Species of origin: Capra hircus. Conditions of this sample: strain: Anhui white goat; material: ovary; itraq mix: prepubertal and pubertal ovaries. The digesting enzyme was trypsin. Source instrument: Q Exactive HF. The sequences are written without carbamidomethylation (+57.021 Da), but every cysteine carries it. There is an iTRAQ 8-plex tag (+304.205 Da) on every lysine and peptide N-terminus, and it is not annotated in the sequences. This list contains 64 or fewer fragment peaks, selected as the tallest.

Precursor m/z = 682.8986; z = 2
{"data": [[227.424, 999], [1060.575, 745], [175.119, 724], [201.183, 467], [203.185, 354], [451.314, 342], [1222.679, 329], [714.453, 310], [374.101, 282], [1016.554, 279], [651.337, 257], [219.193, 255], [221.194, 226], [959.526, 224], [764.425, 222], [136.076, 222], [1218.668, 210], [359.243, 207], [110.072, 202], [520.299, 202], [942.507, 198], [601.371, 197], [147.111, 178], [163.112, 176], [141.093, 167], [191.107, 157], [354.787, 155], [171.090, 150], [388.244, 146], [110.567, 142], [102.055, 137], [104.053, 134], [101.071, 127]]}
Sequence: TNMLLELAR - 0.99
Elemental formula: C52[13C]7H105N16[15N]O17S
Theoretical neutral mass: 1363.7800 Da
Precursor mass error: +1.9 ppm
Matched intensity: 31%
Neutral mass: 1363.783 Da
Peak labels:
E immonium	102.055
M immonium	104.053
y1	175.119
y3	359.243
b2	520.299
y5	601.371
b3	651.337
y6	714.453
b4	764.425
y8-NH3	942.507
y8	959.526